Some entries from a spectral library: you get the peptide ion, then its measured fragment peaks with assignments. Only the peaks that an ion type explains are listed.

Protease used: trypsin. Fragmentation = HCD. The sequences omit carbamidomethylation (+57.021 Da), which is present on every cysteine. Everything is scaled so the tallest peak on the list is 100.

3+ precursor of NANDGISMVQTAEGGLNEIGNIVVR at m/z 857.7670
158.092	14 [a2]
173.092	5 [TA internal]
175.119	25 [y1]
186.088	16 [b2]
228.134	12 [VQ internal]
244.095	16 [NE internal]
274.189	13 [y2]
285.156	5 [GLN internal]
318.147	15 [SMV internal]
357.175	8 [LNE internal]
373.255	20 [y3]
568.239	11 [b6-NH3]
585.264	5 [b6]
600.380	15 [y5]
657.406	100 [y6]
770.492	50 [y7]
786.320	10 [b8-NH3]
885.393	4 [b9-NH3]
899.529	35 [y8]
996.543	11 [y9-NH3]
1013.580	56 [y9]
1126.663	9 [y10]
1183.676	14 [y11]
1223.672	11 [y12-NH3]
1240.706	39 [y12]
1352.708	5 [y13-NH3]
1369.754	28 [y13]
1440.779	9 [y14]
1541.828	13 [y15]
ID confidence: confident, 99%

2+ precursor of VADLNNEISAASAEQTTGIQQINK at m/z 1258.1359
228.135	6 [LN internal]
244.092	6 [NE internal]
257.126	5 [QQ internal]
261.156	25 [y2]
286.140	25 [b3]
343.162	7 [DLN internal]
358.136	5 [NNE internal]
374.241	12 [y3]
471.219	12 [LNNE internal]
485.273	7 [y4-NH3]
502.299	20 [y4]
513.265	10 [b5]
610.282	12 [b6-NH3]
613.330	25 [y5-NH3]
630.359	34 [y5]
739.327	46 [b7-NH3]
743.438	8 [y6]
756.351	39 [b7]
800.467	34 [y7]
852.411	12 [b8-NH3]
869.434	11 [b8]
901.509	44 [y8]
1002.560	33 [y9]
1130.611	10 [y10]
1330.699	28 [y12]
1417.731	78 [y13]
1488.766	73 [y14]
1559.819	36 [y15]
1629.804	21 [y16-NH3]
1646.838	100 [y16]
1759.908	25 [y17]
1885.904	10 [b19]
ID confidence: confident, 99%

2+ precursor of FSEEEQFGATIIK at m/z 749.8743
147.113	41 [y1]
189.087	9 [SE-CO internal]
197.128	10 [TI-H2O internal]
199.071	8 [SE-H2O internal]
207.113	65 [a2]
215.139	23 [TI internal]
217.081	21 [SE internal]
217.099	47 [b2-H2O]
230.113	11 [GAT internal]
231.097	9 [EE-CO internal]
235.108	35 [b2]
240.097	9 [EQ-H2O internal]
241.082	27 [EE-H2O internal]
258.108	10 [EQ internal]
259.091	42 [EE internal]
260.196	45 [y2]
343.200	11 [GATI internal]
346.140	37 [b3-H2O]
369.144	17 [EEQ-H2O internal]
373.285	8 [y3]
387.154	8 [EEQ internal]
474.329	31 [y4]
475.177	24 [b4-H2O]
493.196	24 [b4]
602.386	100 [y6]
860.490	40 [y8-NH3]
877.510	48 [y8]
988.551	10 [y9-H2O]
1006.558	62 [y9]
1118.594	10 [y10-NH3]
1135.591	42 [y10]
1264.648	44 [y11]
1351.675	12 [y12]
ID confidence: confident, 99%

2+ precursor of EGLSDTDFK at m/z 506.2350
147.113	36 [y1]
159.076	5 [a2]
169.060	18 [b2-H2O]
173.128	8 [LS-CO internal]
175.071	4 [SD-CO internal]
187.071	22 [b2]
189.087	5 [DT-CO internal]
199.071	3 [DT-H2O internal]
201.123	6 [LS internal]
203.066	15 [SD internal]
217.082	7 [DT internal]
258.145	6 [GLS internal]
276.171	6 [y2-H2O]
282.145	8 [b3-H2O]
294.181	98 [y2]
314.100	4 [DTD-H2O internal]
332.109	8 [DTD internal]
369.178	8 [b4-H2O]
409.209	17 [y3]
419.142	7 [SDTD internal]
492.246	4 [y4-H2O]
510.255	41 [y4]
607.271	5 [y5-H2O]
625.282	40 [y5]
694.304	20 [y6-H2O]
712.313	100 [y6]
882.424	7 [y8]
ID confidence: confident, 99%

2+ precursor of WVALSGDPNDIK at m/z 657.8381
143.118	2 [VA-CO internal]
147.112	5 [y1]
157.133	2 [AL-CO internal]
159.092	30 [immonium W]
171.113	1 [VA internal]
185.129	2 [AL internal]
201.123	2 [LS internal]
212.102	4 [PN internal]
258.160	100 [a2]
260.089	2 [SGD internal]
260.197	10 [y2]
286.155	42 [b2]
327.130	30 [DPN internal]
357.192	25 [b3]
375.224	4 [y3]
440.216	11 [PNDI internal]
489.269	2 [y4]
568.310	2 [y5-H2O]
569.296	9 [y5-NH3]
586.319	90 [y5]
758.368	14 [y7]
845.398	30 [y8]
958.487	18 [y9]
1011.506	2 [y10-H2O]
1029.521	57 [y10]
1128.593	6 [y11]
ID confidence: confident, 99%